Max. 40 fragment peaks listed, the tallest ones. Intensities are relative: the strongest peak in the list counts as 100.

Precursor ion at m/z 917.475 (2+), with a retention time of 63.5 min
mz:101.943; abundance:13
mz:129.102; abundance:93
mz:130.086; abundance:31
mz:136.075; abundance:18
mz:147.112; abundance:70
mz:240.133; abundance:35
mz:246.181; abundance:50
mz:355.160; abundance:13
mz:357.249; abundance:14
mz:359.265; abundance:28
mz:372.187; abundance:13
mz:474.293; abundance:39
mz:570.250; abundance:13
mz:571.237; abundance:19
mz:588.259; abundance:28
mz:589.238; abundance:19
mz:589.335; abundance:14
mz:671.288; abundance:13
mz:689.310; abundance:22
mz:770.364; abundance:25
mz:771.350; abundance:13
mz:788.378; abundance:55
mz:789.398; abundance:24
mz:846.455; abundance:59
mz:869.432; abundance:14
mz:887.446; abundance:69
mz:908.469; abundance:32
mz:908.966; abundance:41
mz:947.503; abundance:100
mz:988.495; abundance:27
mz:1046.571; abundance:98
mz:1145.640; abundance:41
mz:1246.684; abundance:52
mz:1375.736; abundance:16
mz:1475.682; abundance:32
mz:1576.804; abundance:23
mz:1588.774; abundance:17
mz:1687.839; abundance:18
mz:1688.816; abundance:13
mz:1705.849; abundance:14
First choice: KENSETVVTGSLDDLVK
Conf.: near certain
Next best: nothing close
Mods: none
Theoretical neutral mass: 1832.9367 Da
Intensity explained: 91%
Backbone bonds with an ion: 13 of 16
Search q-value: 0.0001
Measured neutral mass: 1832.935 Da
Order not shown by the fragments: G10-D13
Interpreted peaks:
mz:101.943; abundance:13; assignment:?
mz:129.102; abundance:93; assignment:y(1)-H2O
mz:130.086; abundance:31; assignment:y(1)-NH3
mz:136.075; abundance:18; assignment:?
mz:147.112; abundance:70; assignment:y(1)
mz:240.133; abundance:35; assignment:b(2)-H2O
mz:246.181; abundance:50; assignment:y(2)
mz:355.160; abundance:13; assignment:b(3)-NH3
mz:357.249; abundance:14; assignment:?
mz:359.265; abundance:28; assignment:y(3)
mz:372.187; abundance:13; assignment:b(3)
mz:474.293; abundance:39; assignment:y(4)
mz:570.250; abundance:13; assignment:b(5)-H2O
mz:571.237; abundance:19; assignment:b(5)-NH3
mz:588.259; abundance:28; assignment:b(5)
mz:589.238; abundance:19; assignment:?
mz:589.335; abundance:14; assignment:?
mz:671.288; abundance:13; assignment:?
mz:689.310; abundance:22; assignment:b(6)
mz:770.364; abundance:25; assignment:b(7)-H2O
mz:771.350; abundance:13; assignment:b(7)-NH3
mz:788.378; abundance:55; assignment:b(7)
mz:789.398; abundance:24; assignment:?
mz:846.455; abundance:59; assignment:y(8)
mz:869.432; abundance:14; assignment:b(8)-H2O
mz:887.446; abundance:69; assignment:b(8)
mz:908.469; abundance:32; assignment:precursor-H2O²⁺
mz:908.966; abundance:41; assignment:precursor-NH3²⁺
mz:947.503; abundance:100; assignment:y(9)
mz:988.495; abundance:27; assignment:b(9)
mz:1046.571; abundance:98; assignment:y(10)
mz:1145.640; abundance:41; assignment:y(11)
mz:1246.684; abundance:52; assignment:y(12)
mz:1375.736; abundance:16; assignment:y(13)
mz:1475.682; abundance:32; assignment:b(14)
mz:1576.804; abundance:23; assignment:y(15)
mz:1588.774; abundance:17; assignment:b(15)
mz:1687.839; abundance:18; assignment:b(16)
mz:1688.816; abundance:13; assignment:y(16)-NH3
mz:1705.849; abundance:14; assignment:y(16)

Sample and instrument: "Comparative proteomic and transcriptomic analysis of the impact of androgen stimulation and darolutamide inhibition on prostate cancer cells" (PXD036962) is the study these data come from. Sample from Homo sapiens. The sample: strain: VCaP; material: prostate cancer cell line. The digest was prepared with trypsin. Acquired on Q Exactive Plus with HCD.